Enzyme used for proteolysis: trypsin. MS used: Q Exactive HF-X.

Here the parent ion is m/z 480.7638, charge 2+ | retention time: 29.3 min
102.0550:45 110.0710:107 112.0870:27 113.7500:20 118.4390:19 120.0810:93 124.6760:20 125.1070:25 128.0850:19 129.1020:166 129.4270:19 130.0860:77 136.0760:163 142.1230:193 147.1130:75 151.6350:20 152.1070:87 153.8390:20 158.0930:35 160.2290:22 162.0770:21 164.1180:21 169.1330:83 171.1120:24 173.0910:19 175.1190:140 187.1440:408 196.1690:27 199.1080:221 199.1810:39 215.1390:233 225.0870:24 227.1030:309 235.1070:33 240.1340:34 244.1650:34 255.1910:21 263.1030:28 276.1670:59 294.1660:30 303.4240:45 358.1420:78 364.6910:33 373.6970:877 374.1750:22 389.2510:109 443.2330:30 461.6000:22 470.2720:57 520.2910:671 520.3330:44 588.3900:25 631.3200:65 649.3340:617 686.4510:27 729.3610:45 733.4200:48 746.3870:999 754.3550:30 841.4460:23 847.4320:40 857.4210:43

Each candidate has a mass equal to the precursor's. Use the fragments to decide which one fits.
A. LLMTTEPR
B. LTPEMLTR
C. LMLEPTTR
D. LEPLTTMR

The answer is B. Counting the matched b and y ions gives 2 for A, 9 for B, 3 for C and 2 for D.

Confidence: very strong
Ion assignments:
- 102.0550: imm(E)
- 112.0870: imm(R-17)
- 158.0930: y1-17
- 171.1120: internal TP-28
- 175.1190: y1
- 187.1440: a2
- 199.1080: internal TP
- 215.1390: b2
- 227.1030: internal PE
- 276.1670: y2
- 358.1420: internal PEM
- 364.6910: y6-18^2
- 373.6970: y6^2
- 374.1750: internal EML
- 389.2510: y3
- 520.2910: y4
- 631.3200: y5-18
- 649.3340: y5
- 729.3610: y6-17
- 746.3870: y6
- 847.4320: y7